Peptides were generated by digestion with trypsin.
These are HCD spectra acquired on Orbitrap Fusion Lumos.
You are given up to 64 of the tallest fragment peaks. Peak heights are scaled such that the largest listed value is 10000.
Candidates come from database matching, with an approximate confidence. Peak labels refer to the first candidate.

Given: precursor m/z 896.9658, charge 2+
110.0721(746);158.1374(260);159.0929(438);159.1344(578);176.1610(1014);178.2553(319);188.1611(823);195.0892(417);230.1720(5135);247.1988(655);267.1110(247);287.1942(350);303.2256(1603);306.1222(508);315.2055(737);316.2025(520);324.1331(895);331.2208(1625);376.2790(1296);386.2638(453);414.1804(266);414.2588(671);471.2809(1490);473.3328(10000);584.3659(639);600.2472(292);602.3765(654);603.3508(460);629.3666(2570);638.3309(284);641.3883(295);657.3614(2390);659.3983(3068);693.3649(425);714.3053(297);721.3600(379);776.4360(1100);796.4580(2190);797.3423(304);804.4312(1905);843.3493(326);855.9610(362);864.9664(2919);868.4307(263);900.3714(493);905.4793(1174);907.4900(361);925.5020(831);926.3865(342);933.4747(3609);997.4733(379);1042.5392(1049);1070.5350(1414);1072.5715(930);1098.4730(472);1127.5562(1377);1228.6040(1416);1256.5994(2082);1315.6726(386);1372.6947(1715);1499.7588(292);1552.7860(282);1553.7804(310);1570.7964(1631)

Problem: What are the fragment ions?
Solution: 376.28 is y1 +K[+229.1629], 473.33 is y2 +P, 602.38 is y3 +E, 659.40 is y4 +G, 796.46 is y5 +H, 925.50 is y6 +E, 1072.57 is y7 +F, 1315.67 is y9 +GW, 331.22 is b1 +[+229.1629]-T, 721.36 is b4 +M[+15.9949]GW, 868.43 is b5 +F, 997.47 is b6 +E, 584.37 is y3-H2O, 641.39 is y4-H2O, 907.49 is y6-H2O, 414.26 is b2-CH4SO, 471.28 is b3-CH4SO, 657.36 is b4-CH4SO, 804.43 is b5-CH4SO, 933.47 is b6-CH4SO, 1070.54 is b7-CH4SO, 1127.56 is b8-CH4SO, 1256.60 is b9-CH4SO, 303.23 is a1, 693.36 is a4, 864.97 is p-CH4SO²⁺, 306.12 is EHG-H2O internal, 324.13 is EHG internal, 414.18 is FEH internal, 110.07 is H immonium, 159.09 is W immonium, 230.17 is cleaved tag

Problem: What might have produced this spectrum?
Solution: [+229.1629]-TM[+15.9949]GWFEHGEPK[+229.1629] 0.99

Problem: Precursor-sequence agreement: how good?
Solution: Taking 896.9583 as the calculated m/z, the error equals +8.4 ppm.

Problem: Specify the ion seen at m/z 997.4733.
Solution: The m/z 997.4733 peak is b6, meaning the first 6 residues (TMGWFE), charge 1+.

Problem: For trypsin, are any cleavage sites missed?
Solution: Missed cleavages: none.

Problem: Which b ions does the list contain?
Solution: b1, b4, b5 and b6.